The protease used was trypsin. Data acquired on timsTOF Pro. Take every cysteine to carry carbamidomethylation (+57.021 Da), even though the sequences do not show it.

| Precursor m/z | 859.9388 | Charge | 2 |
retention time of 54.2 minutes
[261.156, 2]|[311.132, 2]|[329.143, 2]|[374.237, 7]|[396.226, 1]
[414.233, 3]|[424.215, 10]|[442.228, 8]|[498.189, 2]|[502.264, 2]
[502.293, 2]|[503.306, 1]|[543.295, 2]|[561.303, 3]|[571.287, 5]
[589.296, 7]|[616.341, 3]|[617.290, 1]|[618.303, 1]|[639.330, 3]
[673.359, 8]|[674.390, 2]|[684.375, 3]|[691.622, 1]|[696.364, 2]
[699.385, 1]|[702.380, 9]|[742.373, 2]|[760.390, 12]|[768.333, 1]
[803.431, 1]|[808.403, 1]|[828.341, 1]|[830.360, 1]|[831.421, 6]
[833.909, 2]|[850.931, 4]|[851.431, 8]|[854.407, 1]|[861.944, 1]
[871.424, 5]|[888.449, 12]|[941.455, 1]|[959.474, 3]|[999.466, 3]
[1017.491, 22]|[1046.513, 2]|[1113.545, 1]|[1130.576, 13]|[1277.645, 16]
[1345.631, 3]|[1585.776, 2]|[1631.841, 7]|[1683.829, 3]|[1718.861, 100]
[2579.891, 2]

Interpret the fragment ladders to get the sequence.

A precursor at m/z 859.9388 with charge 2+ means a neutral mass of 1717.863 Da.

The y-ion series, read from the C-terminus, with a start of 19.018 (water plus a proton):
y ion 261.156: +242.138 = maybe E + L/I, or K + N; order not shown
y ion 374.237: +113.081 = L/I
y ion 502.293: +128.056 = Q
y ion 616.341: +114.048 = N
y ion 673.359: +57.018 = G
y ion 760.390: +87.031 = S
y ion 888.449: +128.059 = Q
y ion 1017.491: +129.042 = E
y ion 1130.576: +113.085 = L/I
y ion 1277.645: +147.069 = F
y ion 1631.841: +354.196 = a gap of unknown composition
Remaining mass between the last y ion and MH+: 87.03 = S

In the b series, reading runs from the N-terminus and begins at a proton (1.007):
b ion 329.143: +328.136 = a gap of unknown composition
b ion 442.228: +113.085 = L/I
b ion 589.296: +147.068 = F
b ion 702.380: +113.084 = L/I
b ion 831.421: +129.041 = E
b ion 959.474: +128.053 = Q
b ion 1046.513: +87.039 = S
b ion 1345.631: +299.118 = a gap of unknown composition

Joining the ladders at b 329.143 and y 1631.841: 241.11 = a gap of unknown composition

Result: S<gap 241.11>LFLEQSGNQL<gap 242.138>, incomplete where a mass is shown. I and L are not distinguished.

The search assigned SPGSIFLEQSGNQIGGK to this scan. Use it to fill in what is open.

PGS accounts for the 241.11 gap (calc. 241.106).
GGK accounts for the 242.138 gap (calc. 242.138).
Whole peptide: calculated 1717.864 Da, measured 1717.863.

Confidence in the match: 0.99
Explained peaks: {"y3": 261.156, "b4-H2O": 311.132, "b4": 329.143, "y4": 374.237, "a5": 414.233, "b5-H2O": 424.215, "b5": 442.228, "PGSIF internal": 502.264, "y5": 502.293, "a6": 561.303, "b6-H2O": 571.287, "b6": 589.296, "y6": 616.341, "y12++": 639.330, "y7": 673.359, "b7-H2O": 684.375, "b7": 702.380, "y8-H2O": 742.373, "y8": 760.390, "a8": 803.431, "b8": 831.421, "precursor-H2O++": 850.931, "precursor-NH3++": 851.431, "y9-NH3": 871.424, "y9": 888.449, "b9": 959.474, "y10": 1017.491, "b10": 1046.513, "y11-NH3": 1113.545, "y11": 1130.576, "y12": 1277.645, "b13": 1345.631, "y16": 1631.841, "precursor": 1718.861}